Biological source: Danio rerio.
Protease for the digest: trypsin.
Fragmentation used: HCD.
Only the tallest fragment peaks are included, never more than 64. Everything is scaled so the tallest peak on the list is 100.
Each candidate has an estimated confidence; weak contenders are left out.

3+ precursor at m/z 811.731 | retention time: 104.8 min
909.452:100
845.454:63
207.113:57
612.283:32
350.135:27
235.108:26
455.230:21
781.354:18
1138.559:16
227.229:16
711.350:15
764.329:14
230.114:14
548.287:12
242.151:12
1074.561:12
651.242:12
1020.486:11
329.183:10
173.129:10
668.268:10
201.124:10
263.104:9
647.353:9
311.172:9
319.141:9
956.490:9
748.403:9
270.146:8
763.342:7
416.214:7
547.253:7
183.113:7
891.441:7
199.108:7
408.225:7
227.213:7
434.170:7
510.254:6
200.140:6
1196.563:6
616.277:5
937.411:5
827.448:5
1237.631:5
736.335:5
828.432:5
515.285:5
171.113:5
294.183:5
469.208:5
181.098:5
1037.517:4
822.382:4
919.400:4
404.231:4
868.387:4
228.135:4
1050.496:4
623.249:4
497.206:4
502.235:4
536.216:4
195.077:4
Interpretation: SFDFGNISSLQVTQPTVGM(ox)NFK
Conf.: very high, 99%
Calculated mass: 2432.1682 Da; From protein: Small ribosomal subunit protein eS17 (rps17, Q6P6F0); Protein positions: 108-129; Taxon: Danio rerio
Peak assignments:
909.452:100 "y8"
845.454:63 "y8-CH4SO"
207.113:57 "a2"
612.283:32 "y5"
350.135:27 "b3"
235.108:26 "b2"
455.230:21 "y8^2+"
781.354:18 "b7"
1138.559:16 "y10"
227.229:16 "?"
711.350:15 "y6"
764.329:14 "b7-NH3"
230.114:14 "int TQ"
548.287:12 "y5-CH4SO"
242.151:12 "int LQ"
1074.561:12 "y10-CH4SO"
651.242:12 "b6-NH3"
1020.486:11 "y9-NH3"
329.183:10 "int SLQ"
173.129:10 "int IS-CO"
668.268:10 "b6"
201.124:10 "int IS"
263.104:9 "int FD"
647.353:9 "y6-CH4SO"
311.172:9 "int SLQ-H2O"
319.141:9 "int FGN"
956.490:9 "?"
748.403:9 "y7-CH4SO"
270.146:8 "?"
763.342:7 "b7-H2O"
416.214:7 "int SSLQ"
547.253:7 "?"
183.113:7 "int IS-H2O"
891.441:7 "y8-H2O"
199.108:7 "int PT"
408.225:7 "y3"
227.213:7 "?"
434.170:7 "int DFGN"
510.254:6 "y9-H2O^2+"
200.140:6 "int NI-CO"
1196.563:6 "b11"
616.277:5 "int PTVGM(ox)N"
937.411:5 "b9-H2O"
827.448:5 "?"
1237.631:5 "y11"
736.335:5 "?"
828.432:5 "?"
515.285:5 "?"
171.113:5 "int PT-CO"
294.183:5 "y2"
469.208:5 "a4"
181.098:5 "int PT-H2O"
1037.517:4 "y9"
822.382:4 "?"
919.400:4 "?"
404.231:4 "?"
868.387:4 "b8"
228.135:4 "int NI"
1050.496:4 "b10-H2O"
623.249:4 "?"
497.206:4 "b4"
502.235:4 "int PTVGM(ox)"
536.216:4 "b5-H2O"
195.077:4 "?"